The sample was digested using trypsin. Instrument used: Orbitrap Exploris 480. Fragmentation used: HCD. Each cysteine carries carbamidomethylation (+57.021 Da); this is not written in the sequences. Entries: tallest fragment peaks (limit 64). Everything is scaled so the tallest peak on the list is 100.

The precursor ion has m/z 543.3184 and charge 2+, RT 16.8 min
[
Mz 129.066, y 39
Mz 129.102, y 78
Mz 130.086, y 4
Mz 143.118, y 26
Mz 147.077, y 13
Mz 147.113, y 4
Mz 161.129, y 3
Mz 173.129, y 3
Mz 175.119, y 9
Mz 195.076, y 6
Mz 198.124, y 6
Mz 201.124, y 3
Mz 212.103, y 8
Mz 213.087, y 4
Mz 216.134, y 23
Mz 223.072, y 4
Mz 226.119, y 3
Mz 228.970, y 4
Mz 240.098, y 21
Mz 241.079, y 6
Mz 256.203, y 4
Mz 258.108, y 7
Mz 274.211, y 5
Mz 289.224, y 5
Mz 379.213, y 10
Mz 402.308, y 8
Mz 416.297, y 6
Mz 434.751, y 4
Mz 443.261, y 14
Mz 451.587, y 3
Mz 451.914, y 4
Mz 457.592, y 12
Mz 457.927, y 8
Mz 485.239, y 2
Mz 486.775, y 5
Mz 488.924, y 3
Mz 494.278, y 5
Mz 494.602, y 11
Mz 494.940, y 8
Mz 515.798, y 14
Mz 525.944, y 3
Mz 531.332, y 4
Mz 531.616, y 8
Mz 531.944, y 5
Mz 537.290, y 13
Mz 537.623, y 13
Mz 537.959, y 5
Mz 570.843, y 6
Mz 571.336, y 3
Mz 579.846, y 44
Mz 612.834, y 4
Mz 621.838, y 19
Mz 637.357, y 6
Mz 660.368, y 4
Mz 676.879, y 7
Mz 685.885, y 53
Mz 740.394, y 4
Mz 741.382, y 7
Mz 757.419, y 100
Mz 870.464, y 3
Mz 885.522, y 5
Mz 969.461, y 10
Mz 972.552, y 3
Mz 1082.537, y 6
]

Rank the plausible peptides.
LSKPEDIKR (confidence 0.99)

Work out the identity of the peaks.
175.119,y1
416.297,y3
531.332,y4
660.368,y5
757.419,y6
379.213,y6^2
885.522,y7
443.261,y7^2
972.552,y8
486.775,y8^2
201.124,b2
740.394,y6-NH3
434.751,y7-NH3^2
173.129,a2

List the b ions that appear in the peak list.
b2.

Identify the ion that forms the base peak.
Peak m/z 757.419 -> y6: the last 6 residues (PEDIKR), charge 1+.

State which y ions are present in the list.
y1, y3, y4, y5, y6, y7 and y8.

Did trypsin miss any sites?
1 (after K8).